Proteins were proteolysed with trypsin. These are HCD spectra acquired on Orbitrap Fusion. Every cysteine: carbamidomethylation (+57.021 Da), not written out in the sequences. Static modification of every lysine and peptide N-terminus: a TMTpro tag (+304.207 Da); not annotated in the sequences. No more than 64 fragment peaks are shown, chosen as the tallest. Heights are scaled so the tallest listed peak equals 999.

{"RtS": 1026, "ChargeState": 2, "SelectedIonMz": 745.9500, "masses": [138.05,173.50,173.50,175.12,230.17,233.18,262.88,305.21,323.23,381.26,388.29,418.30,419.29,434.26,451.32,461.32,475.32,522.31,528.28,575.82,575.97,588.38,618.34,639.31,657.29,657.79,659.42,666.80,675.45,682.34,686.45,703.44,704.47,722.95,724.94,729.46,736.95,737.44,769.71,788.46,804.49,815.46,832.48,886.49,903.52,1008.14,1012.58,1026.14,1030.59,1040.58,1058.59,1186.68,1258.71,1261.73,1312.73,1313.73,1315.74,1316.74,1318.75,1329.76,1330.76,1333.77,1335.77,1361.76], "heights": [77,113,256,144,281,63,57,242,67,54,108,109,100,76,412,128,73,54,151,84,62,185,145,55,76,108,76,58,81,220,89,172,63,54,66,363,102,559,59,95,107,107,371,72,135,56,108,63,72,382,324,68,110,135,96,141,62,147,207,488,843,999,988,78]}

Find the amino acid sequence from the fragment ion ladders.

The 2+ precursor ion, m/z 745.9500, has neutral mass 1489.885 Da.

Stepping through the y ions from the C-terminus, beginning from water plus a proton (19.018):
y1 451.32: +432.30 = K(+304.21)
y2 588.38: +137.06 = H
y3 659.42: +71.04 = A
y4 788.46: +129.04 = E
y6 1030.59: +242.13 = perhaps E + L/I (order unknown)
Step from the final y ion to the whole peptide (MH+): 460.30 = R with the terminal +304.21

b series, N-terminal end first, starting from the mass of a proton (1.007):
b1 461.32: +460.31 = R with the terminal +304.21
b3 703.44: +242.12 = perhaps E + L/I, or N + Q (order unknown)
b4 832.48: +129.04 = E
b5 903.52: +71.04 = A
b6 1040.58: +137.06 = H
Remainder from the last b ion to MH+ minus water: 432.30 = K(+304.21)

Combined: R<242.12>EAHK. These steps give only the mass of each gap.

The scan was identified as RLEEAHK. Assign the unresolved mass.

242.12: LE, 242.127 by calculation
Whole peptide: calculated 1489.886 Da, measured 1489.885.

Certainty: 0.95
Peak labels: 305.21 = tag ion, 451.32 = y1, 461.32 = b1, 588.38 = y2, 659.42 = y3, 675.45 = a3, 703.44 = b3, 736.95 = precursor-H2O²⁺, 737.44 = precursor-NH3²⁺, 788.46 = y4, 804.49 = a4, 815.46 = b4-NH3, 832.48 = b4, 886.49 = b5-NH3, 903.52 = b5, 1012.58 = y6-H2O, 1030.59 = y6, 1040.58 = b6